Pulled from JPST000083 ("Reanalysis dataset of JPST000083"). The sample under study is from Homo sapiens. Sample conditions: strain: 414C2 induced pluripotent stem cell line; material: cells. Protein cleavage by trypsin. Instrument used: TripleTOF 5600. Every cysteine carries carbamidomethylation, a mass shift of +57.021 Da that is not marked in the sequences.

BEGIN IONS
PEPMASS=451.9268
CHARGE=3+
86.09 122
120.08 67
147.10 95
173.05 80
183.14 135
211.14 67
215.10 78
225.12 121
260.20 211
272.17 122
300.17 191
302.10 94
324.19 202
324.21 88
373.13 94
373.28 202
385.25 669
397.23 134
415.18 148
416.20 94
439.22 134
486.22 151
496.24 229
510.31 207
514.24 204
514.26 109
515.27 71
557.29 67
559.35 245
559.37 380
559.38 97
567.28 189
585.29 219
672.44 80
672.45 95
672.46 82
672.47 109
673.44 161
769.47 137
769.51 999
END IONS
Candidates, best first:
1. ELVDGAPLWLLK, high, 99%
Mods: none | Formula: C65H104N14O17 | Monoisotopic mass: 1352.7704 Da | Precursor mass error: -8.7 ppm | Share of listed intensity explained: 57% | Bond coverage: 6 of 11 | Precursor neutral mass: 1352.759 Da | Residues whose order the peaks leave open: E1-G5, L11-K12
Fragment annotation: y2 260.20, y3 373.28, y4 559.37, y5 672.45, y6 769.51, y6 2+ 385.25, b5 514.26, b6 585.29, b3-H2O 324.19, b4-H2O 439.22, b5-H2O 496.24, b6-H2O 567.28, internal PLW 397.23, internal PLWL 510.31